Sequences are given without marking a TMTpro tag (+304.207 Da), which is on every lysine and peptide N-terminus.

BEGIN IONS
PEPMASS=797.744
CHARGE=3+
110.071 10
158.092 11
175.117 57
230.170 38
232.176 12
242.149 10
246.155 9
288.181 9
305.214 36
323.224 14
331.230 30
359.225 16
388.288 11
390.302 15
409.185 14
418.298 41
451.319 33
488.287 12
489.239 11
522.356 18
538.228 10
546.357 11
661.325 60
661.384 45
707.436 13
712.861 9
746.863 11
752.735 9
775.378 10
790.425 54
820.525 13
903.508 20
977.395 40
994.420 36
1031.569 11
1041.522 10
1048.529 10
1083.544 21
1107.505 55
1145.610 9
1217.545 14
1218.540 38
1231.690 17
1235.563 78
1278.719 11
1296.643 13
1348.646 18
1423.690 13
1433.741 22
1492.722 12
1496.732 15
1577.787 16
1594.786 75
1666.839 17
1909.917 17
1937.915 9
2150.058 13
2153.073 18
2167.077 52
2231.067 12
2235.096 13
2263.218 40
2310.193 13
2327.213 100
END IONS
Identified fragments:
158.092: y1-17
175.117: y1
246.155: y2
305.214: cleaved tag
390.302: a1
409.185: y3
418.298: b1
538.228: y4
546.357: b2
661.384: b3
790.425: b4
903.508: b5
1031.569: b6
1145.610: b7
1296.643: y8-64
1666.839: y11-64
1909.917: y13-64
Sequence: LQDEIQNM[Oxidation]KEEM[Dioxidation]AR (very likely)
Calculated mass: 2390.2067 Da
From protein: Vimentin (Vim, P20152)
Position in protein: 365-378
Neutral mass: 2390.210 Da
Stretches of unproven order: M8-E10

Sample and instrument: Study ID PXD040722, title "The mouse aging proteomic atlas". The biological source of the sample is Mus musculus. Sample conditions: strain: C57BL/6J; genotype: wild type; mixed in run: ages 6, 15, 24 and 30 months. Peptides were produced with trypsin as the protease. What were the spectra measured on? Orbitrap Fusion Lumos.